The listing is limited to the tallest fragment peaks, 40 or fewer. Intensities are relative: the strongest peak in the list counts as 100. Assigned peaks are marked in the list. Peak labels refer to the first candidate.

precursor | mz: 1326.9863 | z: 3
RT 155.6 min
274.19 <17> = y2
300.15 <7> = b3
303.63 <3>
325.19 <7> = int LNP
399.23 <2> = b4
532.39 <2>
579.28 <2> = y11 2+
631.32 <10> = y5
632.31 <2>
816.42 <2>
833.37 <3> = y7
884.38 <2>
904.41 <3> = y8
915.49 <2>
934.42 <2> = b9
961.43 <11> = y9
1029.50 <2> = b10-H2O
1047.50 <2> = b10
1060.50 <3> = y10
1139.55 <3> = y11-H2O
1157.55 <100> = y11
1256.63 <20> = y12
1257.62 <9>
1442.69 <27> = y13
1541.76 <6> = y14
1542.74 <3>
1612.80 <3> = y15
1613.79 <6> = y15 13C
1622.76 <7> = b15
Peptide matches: {"GELVFDASDIQGYLNPQVSGYLAVWVPVGASDNQDVR": "fairly high"}
Modified residues: none; Precursor error: -1.6 ppm; Intensity explained: 90%; Cleavages seen: 16 of 36; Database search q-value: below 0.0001; Species: Streptococcus mutans; Order taken from the database: G1-L3, F5-D9, Q11-N15, P16-L22, S31-D32, N33-D35, V36-R37

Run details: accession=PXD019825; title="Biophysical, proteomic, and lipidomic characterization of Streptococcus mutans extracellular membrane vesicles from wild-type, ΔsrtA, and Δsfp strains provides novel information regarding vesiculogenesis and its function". The sample material stems from Streptococcus mutans serotype C. Experimental condition: material: cytoplasmic membrane; medium: Terleckyj defined medium; genotype: srtA deletion. Digestion was done with trypsin. These spectra were measured on Q Exactive HF.